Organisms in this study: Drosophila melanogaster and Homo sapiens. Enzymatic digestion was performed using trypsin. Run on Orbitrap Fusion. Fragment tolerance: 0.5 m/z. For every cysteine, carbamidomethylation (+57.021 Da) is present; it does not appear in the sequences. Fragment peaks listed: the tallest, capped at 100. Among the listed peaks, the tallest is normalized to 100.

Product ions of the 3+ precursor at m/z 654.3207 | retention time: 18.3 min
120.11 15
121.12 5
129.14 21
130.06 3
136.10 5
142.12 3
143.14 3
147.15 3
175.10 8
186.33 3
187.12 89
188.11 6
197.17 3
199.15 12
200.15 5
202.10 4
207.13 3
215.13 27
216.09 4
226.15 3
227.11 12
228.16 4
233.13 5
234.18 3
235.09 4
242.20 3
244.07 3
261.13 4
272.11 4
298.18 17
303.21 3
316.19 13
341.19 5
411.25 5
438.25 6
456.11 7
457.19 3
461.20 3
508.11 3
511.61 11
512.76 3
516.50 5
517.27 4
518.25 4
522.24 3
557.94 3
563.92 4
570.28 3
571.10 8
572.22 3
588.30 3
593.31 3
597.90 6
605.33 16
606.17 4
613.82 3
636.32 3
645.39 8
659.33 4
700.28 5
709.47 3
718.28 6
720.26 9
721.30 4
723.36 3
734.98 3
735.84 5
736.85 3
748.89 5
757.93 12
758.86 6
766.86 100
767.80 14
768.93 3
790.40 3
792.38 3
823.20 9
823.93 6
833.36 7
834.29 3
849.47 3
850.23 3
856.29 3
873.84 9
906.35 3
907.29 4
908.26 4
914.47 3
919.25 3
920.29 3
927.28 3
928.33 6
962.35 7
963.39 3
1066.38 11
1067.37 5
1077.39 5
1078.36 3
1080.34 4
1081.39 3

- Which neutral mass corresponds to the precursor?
  1959.940 Da, calculated as (m/z − 1.00728) × 3.

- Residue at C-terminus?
  The residue is arginine (R).

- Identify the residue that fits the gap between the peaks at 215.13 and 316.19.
  Gap 101.06: threonine (T), residue mass 101.05.

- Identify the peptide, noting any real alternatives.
  TITLPENDDELDSNTKR, probability 99%

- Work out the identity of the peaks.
  766.86 y13^2+ | 187.12 a2 | 215.13 b2 | 298.18 b3-18 | 605.33 y5 | 316.19 b3 | 757.93 y13-18^2+ | 511.61 y13^3+ | 720.26 y6 | 873.84 y15^2+ | 823.20 y14^2+ | 175.10 y1 | 833.36 y7 | 718.28 y12^2+ | 411.25 b4-18 | 606.17 y5 isotope | 721.30 y6 isotope | 303.21 y2 | 834.29 y7 isotope